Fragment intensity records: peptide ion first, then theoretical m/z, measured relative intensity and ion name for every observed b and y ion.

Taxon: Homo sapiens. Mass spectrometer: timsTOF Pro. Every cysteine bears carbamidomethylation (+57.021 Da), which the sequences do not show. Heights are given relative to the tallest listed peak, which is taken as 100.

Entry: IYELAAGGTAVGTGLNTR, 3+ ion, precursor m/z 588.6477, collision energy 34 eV
390.210 (77) (y(3))
406.197 (43) (b(3))
503.294 (31) (y(4))
519.281 (36) (b(4))
560.315 (25) (y(5))
590.318 (4) (b(5))
661.356 (73) (b(6))
661.363 (33) (y(6))
718.377 (100) (b(7))
718.384 (72) (y(7))
817.453 (49) (y(8))
876.446 (31) (b(9))
888.490 (22) (y(9))
989.537 (10) (y(10))
1046.559 (36) (y(11))
1103.573 (21) (b(12))

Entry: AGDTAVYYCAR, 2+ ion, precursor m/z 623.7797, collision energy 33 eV
244.093 (41) (b(3))
345.140 (44) (b(4))
406.187 (32) (y(3))
416.178 (19) (b(5))
515.246 (27) (b(6))
569.250 (48) (y(4))
732.313 (95) (y(5))
831.382 (100) (y(6))
902.419 (34) (y(7))
1003.467 (42) (y(8))
1118.494 (20) (y(9))
1175.515 (26) (y(10))